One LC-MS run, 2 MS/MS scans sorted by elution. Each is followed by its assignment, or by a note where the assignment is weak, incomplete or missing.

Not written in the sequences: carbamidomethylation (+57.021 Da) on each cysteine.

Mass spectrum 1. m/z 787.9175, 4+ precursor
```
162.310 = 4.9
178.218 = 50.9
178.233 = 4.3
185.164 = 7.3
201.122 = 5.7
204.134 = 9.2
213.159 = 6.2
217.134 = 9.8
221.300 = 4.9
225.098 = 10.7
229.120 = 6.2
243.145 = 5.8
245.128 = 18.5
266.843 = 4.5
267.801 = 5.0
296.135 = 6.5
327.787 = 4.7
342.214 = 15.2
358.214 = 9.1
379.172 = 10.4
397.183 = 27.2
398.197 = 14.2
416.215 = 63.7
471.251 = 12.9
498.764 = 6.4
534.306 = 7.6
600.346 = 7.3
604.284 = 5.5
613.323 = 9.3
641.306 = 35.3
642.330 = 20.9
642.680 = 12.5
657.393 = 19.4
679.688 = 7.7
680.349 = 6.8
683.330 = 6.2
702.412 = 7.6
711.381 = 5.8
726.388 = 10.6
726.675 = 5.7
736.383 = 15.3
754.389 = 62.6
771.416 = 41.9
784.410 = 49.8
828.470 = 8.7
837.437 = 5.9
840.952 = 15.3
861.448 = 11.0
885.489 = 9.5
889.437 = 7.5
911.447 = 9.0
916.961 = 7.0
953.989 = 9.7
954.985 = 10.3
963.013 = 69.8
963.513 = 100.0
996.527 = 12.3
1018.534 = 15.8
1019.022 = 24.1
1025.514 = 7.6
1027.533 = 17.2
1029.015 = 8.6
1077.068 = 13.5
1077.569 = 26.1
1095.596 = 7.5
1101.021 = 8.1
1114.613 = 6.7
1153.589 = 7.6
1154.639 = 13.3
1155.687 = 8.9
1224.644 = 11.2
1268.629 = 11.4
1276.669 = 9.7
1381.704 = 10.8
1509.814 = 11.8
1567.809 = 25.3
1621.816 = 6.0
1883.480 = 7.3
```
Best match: HSATPFLK(gg)VEPFLPGHYEVLDLKPN(deam)GK (85%); or anything else (15%)
Modified residues: a diglycine remnant of ubiquitin on K8 and deamidation on N25
Calculated mass: 3147.6393 Da
Observed mass: 3147.641 Da
Interpreted peaks: 185.164 is int. VL-CO | 201.122 is int. VE-CO | 204.134 is y2 | 213.159 is int. VL | 217.134 is int. PF-CO | 225.098 is b2 | 229.120 is int. VE | 245.128 is int. PF | 296.135 is b3 | 342.214 is int. K(gg)V | 358.214 is int. PFL | 379.172 is b4-H2O | 397.183 is b4 | 416.215 is y4 | 498.764 is b8^2 | 641.306 is b6 | 657.393 is y6 | 736.383 is b7-H2O | 754.389 is b7 | 784.410 is y14^2 | 840.952 is y15^2 | 963.013 is y17^2 | 963.513 is y17^2 isotope | 996.527 is b8 | 1019.022 is y18-NH3^2 | 1027.533 is y18^2 | 1077.068 is y19^2 | 1077.569 is y19^2 isotope | 1095.596 is b9 | 1224.644 is b10 | 1276.669 is y11 | 1567.809 is y14

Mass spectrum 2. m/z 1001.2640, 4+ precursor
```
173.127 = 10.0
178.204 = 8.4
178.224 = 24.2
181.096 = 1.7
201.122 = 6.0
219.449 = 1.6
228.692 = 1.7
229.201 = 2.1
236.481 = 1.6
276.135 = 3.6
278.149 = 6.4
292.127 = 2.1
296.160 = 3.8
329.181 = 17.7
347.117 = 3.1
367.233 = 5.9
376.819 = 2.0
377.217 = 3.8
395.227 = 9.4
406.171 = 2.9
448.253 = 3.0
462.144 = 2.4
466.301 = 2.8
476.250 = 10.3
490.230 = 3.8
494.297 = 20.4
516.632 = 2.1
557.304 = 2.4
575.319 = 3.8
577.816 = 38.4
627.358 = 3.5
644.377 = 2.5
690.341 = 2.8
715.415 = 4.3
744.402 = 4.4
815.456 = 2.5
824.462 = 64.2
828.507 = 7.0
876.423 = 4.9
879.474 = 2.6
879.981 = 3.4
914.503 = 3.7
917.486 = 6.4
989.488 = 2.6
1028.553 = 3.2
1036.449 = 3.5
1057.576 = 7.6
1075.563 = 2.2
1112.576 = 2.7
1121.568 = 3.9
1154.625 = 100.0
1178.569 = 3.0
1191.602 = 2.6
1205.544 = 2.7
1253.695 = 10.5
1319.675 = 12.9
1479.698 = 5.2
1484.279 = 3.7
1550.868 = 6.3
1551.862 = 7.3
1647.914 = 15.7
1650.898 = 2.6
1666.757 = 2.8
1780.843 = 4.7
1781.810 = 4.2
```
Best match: SIQFVDWCPTGFK(gg)VGINYQPPTVVPGGDLAK(gg)VQR (30%); or anything else (70%)
Observed mass: 4001.027 Da
Interpreted peaks: 173.127 is a2 | 201.122 is b2 | 276.135 is int. QF | 278.149 is int. PPT-H2O | 292.127 is int. YQ | 296.160 is int. PPT | 329.181 is b3 | 347.117 is int. WC | 395.227 is int. PPTV | 406.171 is int. NYQ | 448.253 is a4 | 462.144 is int. DWC | 476.250 is b4 | 490.230 is int. QFVD | 494.297 is int. PPTVV | 557.304 is b5-H2O | 575.319 is b5 | 577.816 is y10^2 | 627.358 is y11^2 | 644.377 is y4 | 690.341 is b6 | 715.415 is y5 | 744.402 is int. PTGFK(gg)V | 815.456 is y15-H2O^2 | 824.462 is y15^2 | 828.507 is y6 | 876.423 is b7 | 879.474 is y16-H2O^2 | 879.981 is y16-NH3^2 | 1036.449 is b8 | 1057.576 is y9 | 1154.625 is y10 | 1253.695 is y11 | 1550.868 is y14 | 1551.862 is y14 isotope | 1647.914 is y15

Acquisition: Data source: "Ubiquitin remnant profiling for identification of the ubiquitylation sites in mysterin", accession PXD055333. Sample origin: Homo sapiens. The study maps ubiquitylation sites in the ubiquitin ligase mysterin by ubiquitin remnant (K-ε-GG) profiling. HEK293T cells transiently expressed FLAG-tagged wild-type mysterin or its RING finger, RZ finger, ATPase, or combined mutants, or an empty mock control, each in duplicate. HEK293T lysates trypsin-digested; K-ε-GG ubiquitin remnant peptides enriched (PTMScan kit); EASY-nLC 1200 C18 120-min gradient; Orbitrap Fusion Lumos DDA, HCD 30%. Experimental condition: strain: HEK293T; material: cells; genotype: mysterin RZ finger mutant (H4509A) overexpression; extract: K-ε-GG ubiquitin remnant peptide enrichment. Cleaved with trypsin. Spectra were recorded on Orbitrap Fusion Lumos using HCD fragmentation.